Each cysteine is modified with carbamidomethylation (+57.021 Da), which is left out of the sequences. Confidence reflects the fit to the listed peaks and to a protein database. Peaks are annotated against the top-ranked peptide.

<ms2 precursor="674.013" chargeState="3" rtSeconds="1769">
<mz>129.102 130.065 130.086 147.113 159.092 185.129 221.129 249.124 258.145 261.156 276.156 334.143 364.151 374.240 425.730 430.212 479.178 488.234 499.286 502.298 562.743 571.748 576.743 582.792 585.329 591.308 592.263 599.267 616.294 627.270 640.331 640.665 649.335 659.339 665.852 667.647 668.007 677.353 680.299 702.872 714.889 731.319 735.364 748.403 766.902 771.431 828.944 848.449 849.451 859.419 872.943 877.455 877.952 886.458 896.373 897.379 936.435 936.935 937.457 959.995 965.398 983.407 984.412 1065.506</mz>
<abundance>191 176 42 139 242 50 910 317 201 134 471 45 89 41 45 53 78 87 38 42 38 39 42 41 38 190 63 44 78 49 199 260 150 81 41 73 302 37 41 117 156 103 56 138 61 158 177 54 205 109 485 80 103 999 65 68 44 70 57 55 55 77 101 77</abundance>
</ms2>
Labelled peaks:
147.113 y_1 +K
276.156 y_2 +E
488.234 y_4 +PD
616.294 y_5 +Q
731.319 y_6 +D
859.419 y_7 +K
430.212 y_7++
714.889 y_12++
771.431 y_13++ +L
828.944 y_14++ +D
886.458 y_15++ +D
591.308 y_15+++
959.995 y_16++ +F
640.331 y_16+++
249.124 b_2 +TF
364.151 b_3 +D
479.178 b_4 +D
592.263 b_5 +L
702.872 b_12++
766.902 b_13++ +Q
872.943 b_15++ +PD
937.457 b_16++ +E
129.102 y_1-H2O
130.086 y_1-NH3
258.145 y_2-H2O
599.267 y_5-NH3
877.455 y_15-H2O++
877.952 y_15-NH3++
221.129 a_2
668.007 p-H2O+++
640.665 y_16+++ M+1
Possible identities:
- TFDDLKIQTVKDQPDEK (high, 99%)
PTMs: none | Calculated monoisotopic mass: 2019.0161 Da | Explained intensity: 72% | Cleavages seen: 11 of 16 | Neutral mass: 2019.017 Da | Order not shown by the fragments: K6-V10, P14-D15

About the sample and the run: Recorded for this sample: run type: standard. The technique used to fragment the peptides was HCD. Sample: chemically synthesised peptides.